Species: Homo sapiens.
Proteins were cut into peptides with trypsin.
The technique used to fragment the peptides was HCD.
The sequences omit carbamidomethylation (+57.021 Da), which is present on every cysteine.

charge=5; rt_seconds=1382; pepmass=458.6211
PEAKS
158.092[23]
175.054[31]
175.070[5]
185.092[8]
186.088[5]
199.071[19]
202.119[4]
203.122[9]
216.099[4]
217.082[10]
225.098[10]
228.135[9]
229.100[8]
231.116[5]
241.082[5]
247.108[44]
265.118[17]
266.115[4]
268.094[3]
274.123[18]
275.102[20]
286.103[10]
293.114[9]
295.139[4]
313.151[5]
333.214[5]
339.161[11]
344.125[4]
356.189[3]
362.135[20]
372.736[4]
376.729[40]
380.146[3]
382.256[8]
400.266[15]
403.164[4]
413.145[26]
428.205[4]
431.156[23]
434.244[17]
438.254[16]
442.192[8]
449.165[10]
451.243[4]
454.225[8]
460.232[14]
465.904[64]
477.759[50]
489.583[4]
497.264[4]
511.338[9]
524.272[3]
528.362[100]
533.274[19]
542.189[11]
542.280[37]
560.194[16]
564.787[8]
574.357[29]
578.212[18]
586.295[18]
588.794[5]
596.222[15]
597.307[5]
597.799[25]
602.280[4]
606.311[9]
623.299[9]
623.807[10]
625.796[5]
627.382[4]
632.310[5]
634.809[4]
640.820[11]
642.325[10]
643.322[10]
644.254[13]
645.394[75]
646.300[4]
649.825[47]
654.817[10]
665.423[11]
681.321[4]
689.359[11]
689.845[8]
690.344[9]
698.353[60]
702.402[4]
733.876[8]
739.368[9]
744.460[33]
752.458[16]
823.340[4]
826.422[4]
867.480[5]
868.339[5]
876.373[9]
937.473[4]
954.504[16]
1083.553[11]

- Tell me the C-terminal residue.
  Lysine, K.

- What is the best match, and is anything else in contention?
  EYSSELNAPSQESDSHPRKK - almost certain

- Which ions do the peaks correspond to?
  int. NA-28 = 158.092; int. SS = 175.070; int. PS = 185.092; int. NA = 186.088; int. SE-18 = 199.071; int. SQ = 216.099; int. SE = 217.082; int. SH = 225.098; int. LN = 228.135; a2 = 265.118; b2-18 = 275.102; b2 = 293.114; int. PSQ-18 = 295.139; int. PSQ = 313.151; y5^2 = 333.214; b3-18 = 362.135; y6^2 = 376.729; b3 = 380.146; int. PRK = 382.256; y7^2 = 434.244; int. PSQE = 442.192; b4-18 = 449.165; y12^3 = 465.904; y8^2 = 477.759; y13^3 = 489.583; y4-17 = 511.338; y4 = 528.362; y9-18^2 = 533.274; y9^2 = 542.280; b5-18 = 578.212; b5 = 596.222; y10-18^2 = 597.307; y10-17^2 = 597.799; y10^2 = 606.311; y11-18^2 = 640.820; int. PSQESD = 644.254; y11^2 = 649.825; y5 = 665.423; y12-17^2 = 689.845; y12-17^2 isotope = 690.344; y12^2 = 698.353; y13^2 = 733.876; y6 = 752.458; b7 = 823.340; y7 = 867.480; b8-18 = 876.373; y8 = 954.504; y9 = 1083.553

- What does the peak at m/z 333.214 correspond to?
  m/z 333.214, ion y5^2, the last 5 residues (HPRKK), charge 2+.